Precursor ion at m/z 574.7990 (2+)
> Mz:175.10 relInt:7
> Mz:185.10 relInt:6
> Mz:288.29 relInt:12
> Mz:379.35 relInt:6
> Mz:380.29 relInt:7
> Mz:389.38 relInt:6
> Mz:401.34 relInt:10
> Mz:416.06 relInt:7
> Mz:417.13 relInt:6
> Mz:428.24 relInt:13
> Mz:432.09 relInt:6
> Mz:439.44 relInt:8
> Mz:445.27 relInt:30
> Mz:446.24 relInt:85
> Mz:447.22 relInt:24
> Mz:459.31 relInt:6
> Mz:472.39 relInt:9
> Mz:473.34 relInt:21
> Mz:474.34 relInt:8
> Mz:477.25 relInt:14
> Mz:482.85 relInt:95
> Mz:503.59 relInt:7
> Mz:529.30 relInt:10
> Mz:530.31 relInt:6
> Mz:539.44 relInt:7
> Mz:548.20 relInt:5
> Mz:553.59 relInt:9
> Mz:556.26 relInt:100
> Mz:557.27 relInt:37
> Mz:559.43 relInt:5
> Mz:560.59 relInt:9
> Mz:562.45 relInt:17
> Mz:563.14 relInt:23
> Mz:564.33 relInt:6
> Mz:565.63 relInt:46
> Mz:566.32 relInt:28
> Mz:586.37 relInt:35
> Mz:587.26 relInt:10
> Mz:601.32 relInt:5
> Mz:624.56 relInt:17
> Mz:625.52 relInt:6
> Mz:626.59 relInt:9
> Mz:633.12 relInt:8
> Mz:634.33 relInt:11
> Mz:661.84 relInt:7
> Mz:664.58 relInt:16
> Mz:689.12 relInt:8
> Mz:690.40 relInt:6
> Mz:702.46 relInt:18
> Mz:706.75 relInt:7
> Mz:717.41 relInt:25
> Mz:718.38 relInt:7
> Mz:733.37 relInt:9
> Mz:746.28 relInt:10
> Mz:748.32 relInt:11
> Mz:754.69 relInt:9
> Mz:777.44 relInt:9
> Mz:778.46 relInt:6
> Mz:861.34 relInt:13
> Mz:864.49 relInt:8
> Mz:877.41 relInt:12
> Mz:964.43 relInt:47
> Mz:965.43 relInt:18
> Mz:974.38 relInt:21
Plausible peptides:
1) AISC(+57.02)MGQIIR (0.99)
Mods: carbamidomethylation on C4; Error: -0.6 ppm; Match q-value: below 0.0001; Precursor neutral mass: 1147.583 Da; Residues the ladder does not order: none
Peak assignments:
175.10  y1
185.10  b2
288.29  y2
401.34  y3
432.09  b4
439.44  y7++
482.85  y8++
529.30  y4
539.44  y9++
563.14  b5
564.33  b5 isotope
565.63  prec-H2O++
586.37  y5
587.26  y5 isotope
717.41  y6
718.38  y6 isotope
748.32  b7
861.34  b8
877.41  y7
964.43  y8
965.43  y8 isotope
974.38  b9

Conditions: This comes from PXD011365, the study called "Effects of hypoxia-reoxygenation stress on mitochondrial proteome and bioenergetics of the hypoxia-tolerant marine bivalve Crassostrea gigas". The sample is from Magallana gigas. Experimental condition: material: gill mitochondria; extract: phosphoprotein-enriched mitochondrial proteins. Protease for the digest: trypsin. The fragment scans are low resolution (about ±0.5 m/z).